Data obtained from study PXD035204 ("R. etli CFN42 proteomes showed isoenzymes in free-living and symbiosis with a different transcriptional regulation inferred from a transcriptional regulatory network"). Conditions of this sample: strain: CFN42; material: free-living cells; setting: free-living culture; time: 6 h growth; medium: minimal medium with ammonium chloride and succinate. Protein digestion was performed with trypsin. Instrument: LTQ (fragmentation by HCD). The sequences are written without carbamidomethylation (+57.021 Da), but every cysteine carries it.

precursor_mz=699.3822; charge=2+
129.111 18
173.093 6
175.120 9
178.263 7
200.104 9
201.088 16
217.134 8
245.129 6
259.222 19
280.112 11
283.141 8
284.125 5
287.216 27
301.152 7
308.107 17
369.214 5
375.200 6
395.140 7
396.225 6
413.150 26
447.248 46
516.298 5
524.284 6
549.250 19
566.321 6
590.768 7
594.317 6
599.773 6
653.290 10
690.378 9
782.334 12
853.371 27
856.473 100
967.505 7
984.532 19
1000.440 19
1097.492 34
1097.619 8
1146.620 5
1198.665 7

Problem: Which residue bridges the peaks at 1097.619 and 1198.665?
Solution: They sit 101.046 apart, and that matches threonine (T) (residue mass 101.048).

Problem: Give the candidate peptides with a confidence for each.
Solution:
#1 QATLQPAATPIMR	0.99

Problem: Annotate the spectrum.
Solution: 175.120 -> y1, 200.104 -> b2, 283.141 -> b3-H2O, 284.125 -> b3-NH3, 301.152 -> b3, 396.225 -> b4-H2O, 516.298 -> y4, 524.284 -> b5-H2O, 690.378 -> p-H2O(2+), 856.473 -> y8, 967.505 -> y9-NH3, 984.532 -> y9, 1097.619 -> y10, 1198.665 -> y11

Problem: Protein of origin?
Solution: Cytochrome c oxidase subunit 2 (ctaC, Q2KBM3), residues 29 to 41.